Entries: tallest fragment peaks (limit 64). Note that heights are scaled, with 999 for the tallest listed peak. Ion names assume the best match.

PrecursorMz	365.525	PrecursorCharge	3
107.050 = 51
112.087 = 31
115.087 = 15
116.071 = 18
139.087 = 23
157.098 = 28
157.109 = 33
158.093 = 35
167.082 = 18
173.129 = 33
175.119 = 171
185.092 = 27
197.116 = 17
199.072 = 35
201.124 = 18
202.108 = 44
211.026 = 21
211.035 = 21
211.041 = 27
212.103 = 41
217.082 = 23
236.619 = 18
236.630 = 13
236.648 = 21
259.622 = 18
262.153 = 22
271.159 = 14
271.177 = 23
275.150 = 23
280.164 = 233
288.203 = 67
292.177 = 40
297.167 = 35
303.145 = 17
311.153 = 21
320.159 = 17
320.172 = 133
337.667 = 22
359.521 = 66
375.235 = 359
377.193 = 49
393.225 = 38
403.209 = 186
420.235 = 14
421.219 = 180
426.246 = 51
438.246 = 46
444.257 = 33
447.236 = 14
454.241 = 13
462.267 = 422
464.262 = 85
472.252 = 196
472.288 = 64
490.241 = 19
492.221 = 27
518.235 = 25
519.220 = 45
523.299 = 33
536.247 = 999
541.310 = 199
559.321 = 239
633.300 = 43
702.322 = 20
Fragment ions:
Imm-R-NH3 112.087
internal PS-CO 157.098
y1-H2O+ 157.109
y1-NH3+ 158.093
internal PS-H2O 167.082
internal SL-CO 173.129
y1+ 175.119
internal PS 185.092
internal TD-H2O 199.072
internal SL 201.124
b3-H2O++ 202.108
internal TD 217.082
b4-H2O++ 259.622
y5-H2O++ 271.159
y2-NH3+ 271.177
y5++ 280.164
y2+ 288.203
a2+ 292.177
b2-NH3+ 303.145
b2+ 320.172
prec-H2O+++ 359.521
y3+ 375.235
a3+ 393.225
b3-H2O+ 403.209
b3+ 421.219
y4-H2O+ 444.257
y4+ 462.267
b4-H2O+ 518.235
b4-NH3+ 519.220
b4+ 536.247
y5-H2O+ 541.310
y5+ 559.321
b5+ 633.300
b6-H2O+ 702.322
Peptide call: RYTDPSSLR
Probability correct: 99%
Lower-ranked matches: -
Mods: none | Monoisotopic mass: 1093.5516 Da | Share of listed intensity explained: 79% | Cleavages seen: 7 of 8 | Residues the ladder does not order: R1-Y2

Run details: Sample source (organism): Homo sapiens. Conditions of this sample: strain: U2OS; material: cells; method: Q Exactive HF; fraction: F3. The proteins were cleaved with trypsin. The method of fragmentation was HCD.